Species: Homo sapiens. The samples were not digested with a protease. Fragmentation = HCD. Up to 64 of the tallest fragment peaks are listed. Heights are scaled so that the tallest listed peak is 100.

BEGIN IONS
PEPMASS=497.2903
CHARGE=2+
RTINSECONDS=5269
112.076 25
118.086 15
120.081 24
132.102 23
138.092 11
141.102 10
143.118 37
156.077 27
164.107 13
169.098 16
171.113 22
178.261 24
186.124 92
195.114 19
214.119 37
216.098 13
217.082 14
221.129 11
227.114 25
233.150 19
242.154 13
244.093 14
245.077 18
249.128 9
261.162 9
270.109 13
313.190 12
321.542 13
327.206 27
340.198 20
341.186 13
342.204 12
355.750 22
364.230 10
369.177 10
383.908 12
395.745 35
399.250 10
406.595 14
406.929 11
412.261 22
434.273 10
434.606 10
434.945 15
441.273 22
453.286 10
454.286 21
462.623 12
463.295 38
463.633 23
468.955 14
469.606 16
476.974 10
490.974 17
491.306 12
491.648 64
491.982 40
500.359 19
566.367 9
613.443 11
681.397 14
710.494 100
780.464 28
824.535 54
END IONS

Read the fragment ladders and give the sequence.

Precursor (2+) at m/z 497.2903: neutral mass 992.566 Da.

The y ladder begins at 19.018 (water plus a proton) and is read from the C-terminus:
y1 156.077: +137.059 = H
y2 227.114: +71.037 = A
y3 340.198: +113.084 = L/I
y4 453.286: +113.088 = L/I
y5 566.367: +113.081 = L/I
y6 681.397: +115.030 = D
y7 780.464: +99.067 = V
Remainder from the last y ion to MH+: 213.11 = a mass that would fit G + R, or N + V

Reading the b ions from the N-terminus, with a proton (1.007) as the start:
b2 214.119: +213.112 = a mass that would fit G + R, or N + V
b3 313.190: +99.071 = V

So far the sequence reads [gap 213.112]VDLLLAH, with masses in place of the unread parts. Leu and Ile weigh the same, so both are written L.

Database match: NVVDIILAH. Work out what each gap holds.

The gap of 213.112 is NV, calculated 213.111.
Its calculated mass is 992.565 Da, and the precursor gives 992.566.

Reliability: almost certain
Assignments:
186.124: a2
214.119: b2
780.464: y7
156.077: y1
227.114: y2
441.273: VDII internal
340.198: y3
681.397: y6
313.190: b3
342.204: DII internal
453.286: y4
566.367: y5